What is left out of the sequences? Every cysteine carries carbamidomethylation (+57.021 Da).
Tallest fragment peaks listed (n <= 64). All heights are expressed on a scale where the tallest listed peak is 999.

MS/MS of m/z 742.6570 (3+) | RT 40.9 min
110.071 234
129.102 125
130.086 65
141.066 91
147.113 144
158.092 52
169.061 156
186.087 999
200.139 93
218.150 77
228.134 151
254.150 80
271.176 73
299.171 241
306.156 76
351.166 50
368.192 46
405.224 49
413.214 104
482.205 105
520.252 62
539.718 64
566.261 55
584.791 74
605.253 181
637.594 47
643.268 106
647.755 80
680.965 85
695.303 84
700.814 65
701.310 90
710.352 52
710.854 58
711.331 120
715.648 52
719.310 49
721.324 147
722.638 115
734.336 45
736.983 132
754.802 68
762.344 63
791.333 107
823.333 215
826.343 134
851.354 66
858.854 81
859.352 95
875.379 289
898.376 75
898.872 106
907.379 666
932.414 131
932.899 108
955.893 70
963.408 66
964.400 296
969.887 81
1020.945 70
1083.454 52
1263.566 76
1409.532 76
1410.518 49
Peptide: ANINPAHVDSEDHMESNM[Oxidation]AK
Chance of being right: 99%
Modifications: oxidation on M18 | Molecular formula: C89H140N28O35S2 | Calculated monoisotopic mass: 2224.9477 Da | Mass error: +0.6 ppm | Share of listed intensity explained: 80% | Cleavages seen: 15 of 19 | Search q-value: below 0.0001 | Taxon: Bacteroides intestinalis | Neutral mass: 2224.949 Da
Assignments:
147.113	y1
218.150	y2
566.261	y5
695.303	y6
826.343	y7
963.408	y8
482.205	y8(2+)
539.718	y9(2+)
647.755	y11(2+)
1409.532	y12
754.802	y13(2+)
823.333	y14(2+)
858.854	y15(2+)
907.379	y16(2+)
964.400	y17(2+)
643.268	y17(3+)
1020.945	y18(2+)
680.965	y18(3+)
186.087	b2
299.171	b3
413.214	b4
1263.566	b12
700.814	b13(2+)
129.102	y1-H2O
130.086	y1-NH3
200.139	y2-H2O
762.344	y7-CH4SO
791.333	y14-CH4SO(2+)
875.379	y16-CH4SO(2+)
898.376	y16-H2O(2+)
898.872	y16-NH3(2+)
955.893	y17-NH3(2+)
169.061	b2-NH3
158.092	a2
271.176	a3
721.324	prec-CH4SO(3+)
736.983	prec-NH3(3+)
228.134	internal-NI
306.156	internal-PAH
405.224	internal-PAHV
520.252	internal-PAHVD
110.071	immonium H
701.310	b13(2+)+i
859.352	y15(2+)+i

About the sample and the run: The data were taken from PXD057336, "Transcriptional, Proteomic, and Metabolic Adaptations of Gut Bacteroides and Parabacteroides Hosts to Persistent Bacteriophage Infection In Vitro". The digestion used trypsin. Recorded with HCD fragmentation (instrument: Orbitrap Exploris 480).